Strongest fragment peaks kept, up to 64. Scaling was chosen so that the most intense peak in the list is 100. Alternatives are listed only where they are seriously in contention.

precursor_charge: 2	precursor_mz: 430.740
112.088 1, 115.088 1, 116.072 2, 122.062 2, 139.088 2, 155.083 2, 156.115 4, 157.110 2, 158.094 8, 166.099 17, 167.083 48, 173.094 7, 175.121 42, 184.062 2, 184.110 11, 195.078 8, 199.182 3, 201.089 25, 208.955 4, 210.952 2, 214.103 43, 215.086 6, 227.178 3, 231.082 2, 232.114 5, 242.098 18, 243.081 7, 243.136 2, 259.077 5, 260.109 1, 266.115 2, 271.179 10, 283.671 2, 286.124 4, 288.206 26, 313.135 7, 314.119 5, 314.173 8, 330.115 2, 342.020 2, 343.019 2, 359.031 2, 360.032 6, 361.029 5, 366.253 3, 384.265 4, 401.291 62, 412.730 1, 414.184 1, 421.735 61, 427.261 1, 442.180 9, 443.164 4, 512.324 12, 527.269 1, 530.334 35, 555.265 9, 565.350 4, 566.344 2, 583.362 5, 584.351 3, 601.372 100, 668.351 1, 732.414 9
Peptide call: QMAELLR
Estimated confidence: high, 99%
Alternative assignments: -
Share of listed intensity explained: 71%
Backbone bonds with an ion: 6 of 6
Source protein: t-SNARE domain-containing protein 1 (TSNARE1, Q96NA8)
Species: Homo sapiens
Annotation:
175.121	y1
288.206	y2
401.291	y3
530.334	y4
601.372	y5
732.414	y6
260.109	b2
157.110	y1-18
158.094	y1-17
271.179	y2-17
384.265	y3-17
512.324	y4-18
583.362	y5-18
584.351	y5-17
242.098	b2-18
243.081	b2-17
313.135	b3-18
314.119	b3-17
442.180	b4-18
443.164	b4-17
555.265	b5-18
668.351	b6-18
232.114	a2
421.735	prec-18^2+
173.094	internal AE-28
199.182	internal LL-28
201.089	internal AE
227.178	internal LL
243.136	internal EL
314.173	internal AEL
427.261	internal AELL
112.088	immonium R-17

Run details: The sample was taken from Homo sapiens. The digest was prepared with trypsin. Acquired with HCD fragmentation.